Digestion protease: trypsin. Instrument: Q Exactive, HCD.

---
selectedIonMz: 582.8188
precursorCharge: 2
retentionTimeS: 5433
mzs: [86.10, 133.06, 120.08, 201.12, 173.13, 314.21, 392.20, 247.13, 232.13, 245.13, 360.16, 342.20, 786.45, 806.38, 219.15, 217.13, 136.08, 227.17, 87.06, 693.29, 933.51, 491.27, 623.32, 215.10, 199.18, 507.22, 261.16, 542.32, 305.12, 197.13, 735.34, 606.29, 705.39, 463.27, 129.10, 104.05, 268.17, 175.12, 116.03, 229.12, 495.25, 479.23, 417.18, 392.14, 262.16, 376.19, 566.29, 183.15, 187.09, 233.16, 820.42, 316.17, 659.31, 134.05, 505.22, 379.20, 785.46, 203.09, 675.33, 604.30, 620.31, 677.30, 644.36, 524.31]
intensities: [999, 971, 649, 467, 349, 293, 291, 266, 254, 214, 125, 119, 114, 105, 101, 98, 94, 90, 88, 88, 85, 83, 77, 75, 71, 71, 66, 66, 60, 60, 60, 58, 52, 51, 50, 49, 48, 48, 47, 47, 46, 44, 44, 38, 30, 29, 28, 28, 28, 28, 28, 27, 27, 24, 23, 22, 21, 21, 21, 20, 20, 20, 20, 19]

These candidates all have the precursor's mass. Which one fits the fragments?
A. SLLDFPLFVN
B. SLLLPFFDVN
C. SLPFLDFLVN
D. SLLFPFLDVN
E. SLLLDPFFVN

SLLLDPFFVN, choice E. Series b and y, matched ions: 7 for A, 5 for B, 5 for C, 6 for D and 9 for E.

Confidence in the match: 0.99
Fragment assignments:
- 133.06: y1
- 232.13: y2
- 379.20: y3
- 623.32: y5
- 201.12: b2
- 314.21: b3
- 542.32: b5
- 786.45: b7
- 933.51: b8
- 116.03: y1-NH3
- 215.10: y2-NH3
- 606.29: y5-NH3
- 524.31: b5-H2O
- 173.13: a2
- 199.18: internal-LL-CO
- 217.13: internal-PF-CO
- 227.17: internal-LL
- 229.12: internal-LD
- 245.13: internal-PF
- 342.20: internal-LLD
- 360.16: internal-DPF
- 392.20: internal-PFF
- 507.22: internal-DPFF
- 86.10: L/I immonium
- 87.06: N immonium
- 120.08: F immonium